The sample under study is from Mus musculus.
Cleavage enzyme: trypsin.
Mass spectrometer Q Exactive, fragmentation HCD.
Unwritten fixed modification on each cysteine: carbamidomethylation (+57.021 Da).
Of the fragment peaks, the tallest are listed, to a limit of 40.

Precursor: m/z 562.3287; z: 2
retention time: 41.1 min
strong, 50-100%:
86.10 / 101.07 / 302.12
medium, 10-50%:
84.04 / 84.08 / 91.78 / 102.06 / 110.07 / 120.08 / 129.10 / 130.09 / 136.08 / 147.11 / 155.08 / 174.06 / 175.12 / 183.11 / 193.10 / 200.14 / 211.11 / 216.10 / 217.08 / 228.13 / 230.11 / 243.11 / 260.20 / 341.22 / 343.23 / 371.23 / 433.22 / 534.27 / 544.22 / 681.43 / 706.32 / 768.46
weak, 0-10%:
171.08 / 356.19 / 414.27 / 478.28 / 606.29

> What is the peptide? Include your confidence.
LNQSPGLAPVK - 0.99

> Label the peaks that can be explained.
Imm-Q-NH3 84.04
Imm-K-NH3 84.08
Imm-L/I 86.10
Imm-Q 101.07
y1-H2O 129.10
y1-NH3 130.09
y1 147.11
internal PG 155.08
a2 200.14
b2-NH3 211.11
internal QS 216.10
b2 228.13
internal NQ 243.11
y7++ 341.22
y3 343.23
b3 356.19
y4 414.27
y7 681.43
y8 768.46

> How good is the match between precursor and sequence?
Calculated m/z 562.3271 implies an error of +2.8 ppm.

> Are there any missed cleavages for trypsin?
It has none.

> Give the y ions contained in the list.
y1, y3, y4, y7 and y8.

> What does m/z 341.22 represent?
The peak at m/z 341.22 is assigned to y7++, which represents the last 7 residues (PGLAPVK), charge 2+.